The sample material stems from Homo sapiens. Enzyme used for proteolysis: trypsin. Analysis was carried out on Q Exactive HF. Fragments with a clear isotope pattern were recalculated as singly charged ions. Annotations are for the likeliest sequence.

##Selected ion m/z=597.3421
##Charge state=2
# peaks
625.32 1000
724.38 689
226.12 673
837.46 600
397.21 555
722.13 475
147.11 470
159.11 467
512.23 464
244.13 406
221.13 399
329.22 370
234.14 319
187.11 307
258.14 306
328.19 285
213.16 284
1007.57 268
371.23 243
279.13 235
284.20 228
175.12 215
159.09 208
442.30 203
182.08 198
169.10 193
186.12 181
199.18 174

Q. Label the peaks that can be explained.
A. 147.11 [y(1) +K], 234.14 [y(2) +S], 397.21 [y(3) +Y], 512.23 [y(4) +D], 625.32 [y(5) +L], 724.38 [y(6) +V], 837.46 [y(7) +L], 1007.57 [y(9) +GL], 187.11 [b(2) +VS], 244.13 [b(3) +G], 169.10 [b(2)-H2O], 226.12 [b(3)-H2O], 159.11 [a(2)], 213.16 [int. LV], 258.14 [int. SGL], 284.20 [int. GLL], 328.19 [int. VLD], 371.23 [int. SGLL]

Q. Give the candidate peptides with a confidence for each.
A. VSGLLVLDYSK - 0.99

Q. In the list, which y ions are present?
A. y1, y2, y3, y4, y5, y6, y7 and y9.